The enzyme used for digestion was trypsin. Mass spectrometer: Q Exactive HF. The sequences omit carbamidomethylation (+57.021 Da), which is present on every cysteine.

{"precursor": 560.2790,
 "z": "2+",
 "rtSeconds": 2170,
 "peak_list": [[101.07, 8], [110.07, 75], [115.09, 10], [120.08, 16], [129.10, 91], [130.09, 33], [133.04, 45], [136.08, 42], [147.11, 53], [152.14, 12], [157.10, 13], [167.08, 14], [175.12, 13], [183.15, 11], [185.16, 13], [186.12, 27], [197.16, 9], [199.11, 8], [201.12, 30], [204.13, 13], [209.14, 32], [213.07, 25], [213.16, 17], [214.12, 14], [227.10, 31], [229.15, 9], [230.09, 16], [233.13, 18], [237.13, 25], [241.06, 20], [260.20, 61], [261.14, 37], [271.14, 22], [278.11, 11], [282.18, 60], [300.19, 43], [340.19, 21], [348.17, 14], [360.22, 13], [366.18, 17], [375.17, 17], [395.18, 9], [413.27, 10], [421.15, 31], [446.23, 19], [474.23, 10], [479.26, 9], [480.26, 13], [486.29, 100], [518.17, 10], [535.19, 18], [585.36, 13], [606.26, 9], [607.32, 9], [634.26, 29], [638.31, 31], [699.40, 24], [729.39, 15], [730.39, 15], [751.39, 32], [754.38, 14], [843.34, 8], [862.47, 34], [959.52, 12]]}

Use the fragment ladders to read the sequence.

The precursor appears at m/z 560.2790 with charge 2+; its neutral mass is 1118.543 Da.

Start at 19.018 (water plus a proton) and follow the y series from the C-terminus:
y1 147.11: +128.09 = K
y2 260.20: +113.09 = L/I
y4 486.29: +226.09 = a gap that could be E + P
y5 585.36: +99.07 = V
y6 699.40: +114.04 = N
y7 862.47: +163.07 = Y
y8 959.52: +97.05 = P
Mass difference, last y ion to MH+: 160.03 = C(+57.02)

b ions read from the N-terminal end; the starting point is a proton (1.007):
b? 421.15: +420.14 = an unresolved gap
b? 535.19: +114.04 = N
b? 634.26: +99.07 = V

That gives CPYNV[gap 226.09]LK; these steps do not settle the rest. Mass does not tell L from I, so L stands for either.

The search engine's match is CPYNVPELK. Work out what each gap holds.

226.09 Da is PE, whose residues add up to 226.095.
The peptide's calculated mass is 1118.543 Da.

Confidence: almost certain, 99%
Fragment ions:
y1-H2O: 129.10
y1-NH3: 130.09
a1: 133.04
immonium Y: 136.08
y1: 147.11
a2: 230.09
y2: 260.20
int PEL: 340.19
int PYN: 375.17
b3: 421.15
int PYNV: 474.23
y8^2: 480.26
y4: 486.29
b4-NH3: 518.17
b4: 535.19
y5: 585.36
a5: 606.26
b5: 634.26
y6: 699.40
y7: 862.47
y8: 959.52